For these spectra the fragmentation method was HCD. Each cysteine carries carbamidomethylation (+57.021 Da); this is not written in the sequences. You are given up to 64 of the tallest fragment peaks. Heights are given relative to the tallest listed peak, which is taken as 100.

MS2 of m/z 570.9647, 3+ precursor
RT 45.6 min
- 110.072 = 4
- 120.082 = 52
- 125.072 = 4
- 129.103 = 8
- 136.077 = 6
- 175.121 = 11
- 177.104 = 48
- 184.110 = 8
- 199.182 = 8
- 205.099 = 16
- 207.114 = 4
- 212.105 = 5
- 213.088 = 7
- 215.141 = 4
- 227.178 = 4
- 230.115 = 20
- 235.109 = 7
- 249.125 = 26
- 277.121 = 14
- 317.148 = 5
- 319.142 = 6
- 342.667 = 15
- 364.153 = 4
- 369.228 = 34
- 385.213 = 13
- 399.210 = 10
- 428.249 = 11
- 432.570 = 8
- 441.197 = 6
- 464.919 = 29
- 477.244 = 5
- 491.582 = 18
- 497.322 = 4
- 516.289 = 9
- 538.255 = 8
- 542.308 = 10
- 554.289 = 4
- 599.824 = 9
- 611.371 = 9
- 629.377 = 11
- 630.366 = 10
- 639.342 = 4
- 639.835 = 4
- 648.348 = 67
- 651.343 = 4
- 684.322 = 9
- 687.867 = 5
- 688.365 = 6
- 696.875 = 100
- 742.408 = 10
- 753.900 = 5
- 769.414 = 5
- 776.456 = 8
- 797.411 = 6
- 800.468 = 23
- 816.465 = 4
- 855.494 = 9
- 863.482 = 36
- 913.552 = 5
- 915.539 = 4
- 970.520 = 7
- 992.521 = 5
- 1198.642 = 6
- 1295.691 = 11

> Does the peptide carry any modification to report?
None.

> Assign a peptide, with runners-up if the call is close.
GFNPPDLDIMNKPPR, probability 0.99

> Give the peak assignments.
- imm(F), 120.082
- y1+, 175.121
- a2+, 177.104
- internal NP-CO, 184.110
- b2+, 205.099
- internal NP, 212.105
- internal PD, 213.088
- b3+, 319.142
- y3+, 369.228
- y7++, 428.249
- y12+++, 464.919
- y8-NH3++, 477.244
- y4+, 497.322
- internal PPDLD, 538.255
- y9++, 542.308
- internal PDLDI, 554.289
- y10++, 599.824
- y5+, 611.371
- y11-H2O++, 639.342
- y11-NH3++, 639.835
- y11++, 648.348
- internal PPDLDI, 651.343
- y12-H2O++, 687.867
- y12-NH3++, 688.365
- y12++, 696.875
- y6+, 742.408
- y13++, 753.900
- y7+, 855.494
- y8+, 970.520
- y10+, 1198.642
- y11+, 1295.691